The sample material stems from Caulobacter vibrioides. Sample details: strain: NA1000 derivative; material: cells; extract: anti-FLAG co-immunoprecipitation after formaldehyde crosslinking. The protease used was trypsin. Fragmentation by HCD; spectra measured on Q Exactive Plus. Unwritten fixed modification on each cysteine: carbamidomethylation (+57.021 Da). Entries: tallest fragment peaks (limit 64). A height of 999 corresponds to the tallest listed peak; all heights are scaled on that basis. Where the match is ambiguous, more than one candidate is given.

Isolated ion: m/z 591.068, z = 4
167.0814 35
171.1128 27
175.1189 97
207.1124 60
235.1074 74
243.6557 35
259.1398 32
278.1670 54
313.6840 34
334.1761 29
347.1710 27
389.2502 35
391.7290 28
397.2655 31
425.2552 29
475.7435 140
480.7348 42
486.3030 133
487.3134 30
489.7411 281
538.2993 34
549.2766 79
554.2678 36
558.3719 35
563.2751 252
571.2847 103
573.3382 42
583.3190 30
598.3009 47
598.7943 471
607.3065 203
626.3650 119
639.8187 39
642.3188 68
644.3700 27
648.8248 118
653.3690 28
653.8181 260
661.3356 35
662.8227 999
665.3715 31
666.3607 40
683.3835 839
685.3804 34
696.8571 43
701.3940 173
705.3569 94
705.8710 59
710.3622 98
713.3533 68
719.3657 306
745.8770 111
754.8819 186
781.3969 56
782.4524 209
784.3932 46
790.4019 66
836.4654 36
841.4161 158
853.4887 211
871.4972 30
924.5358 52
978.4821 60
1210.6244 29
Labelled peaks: -
Matches: no confident match
Precursor neutral mass: 2360.243 Da